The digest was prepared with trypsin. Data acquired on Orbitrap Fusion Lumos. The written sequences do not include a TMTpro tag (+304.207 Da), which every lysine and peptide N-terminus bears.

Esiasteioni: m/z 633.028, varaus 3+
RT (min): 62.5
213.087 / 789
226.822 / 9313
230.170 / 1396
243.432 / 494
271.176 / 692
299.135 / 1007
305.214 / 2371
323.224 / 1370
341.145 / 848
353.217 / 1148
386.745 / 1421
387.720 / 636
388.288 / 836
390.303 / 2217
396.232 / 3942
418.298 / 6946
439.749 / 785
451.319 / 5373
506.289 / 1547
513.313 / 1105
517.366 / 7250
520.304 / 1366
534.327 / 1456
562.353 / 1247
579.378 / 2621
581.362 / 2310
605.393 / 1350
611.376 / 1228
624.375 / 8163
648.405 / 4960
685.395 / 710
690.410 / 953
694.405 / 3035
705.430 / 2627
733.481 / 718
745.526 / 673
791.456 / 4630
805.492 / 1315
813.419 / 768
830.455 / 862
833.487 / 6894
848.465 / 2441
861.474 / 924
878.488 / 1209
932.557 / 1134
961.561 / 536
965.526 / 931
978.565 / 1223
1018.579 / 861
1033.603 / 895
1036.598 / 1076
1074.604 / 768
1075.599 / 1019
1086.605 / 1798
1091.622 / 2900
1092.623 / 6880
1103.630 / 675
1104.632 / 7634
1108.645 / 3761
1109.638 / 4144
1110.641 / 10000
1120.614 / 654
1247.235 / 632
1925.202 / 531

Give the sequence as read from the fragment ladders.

The precursor is at m/z 633.028, its charge is 3+, and its neutral mass is 1896.062 Da.

For the y series, read from the C-terminus and start from water plus a proton (19.018):
y1 451.319: +432.301 = K(+304.21)
y2 579.378: +128.059 = Q
y3 694.405: +115.027 = D
y4 791.456: +97.051 = P
y5 878.488: +87.032 = S
y6 965.526: +87.038 = S
Final y -> MH+: 931.54 = an open gap

In the b series, reading runs from the N-terminus and begins at a proton (1.007):
b1 418.298: +417.291 = L/I with the terminal +304.21
b2 517.366: +99.068 = V
b3 648.405: +131.039 = M
b4 705.430: +57.025 = G
b5 833.487: +128.057 = Q
b6 932.557: +99.070 = V

The matching sequence is LVMGQVSSPDQK, which has a calculated mass of 1896.064 Da. Caveat: nothing in these steps tells L from I.

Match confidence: 0.99
Fragment matches: intact tag = 305.214, PDQ internal = 341.145, y4-NH3++ = 387.720, a1 = 390.303, y4++ = 396.232, b1 = 418.298, y5++ = 439.749, y1 = 451.319, b2 = 517.366, y2-NH3 = 562.353, y2 = 579.378, b3 = 648.405, y3 = 694.405, b4 = 705.430, y4 = 791.456, a5 = 805.492, b5 = 833.487, y5 = 878.488, b6 = 932.557, y6 = 965.526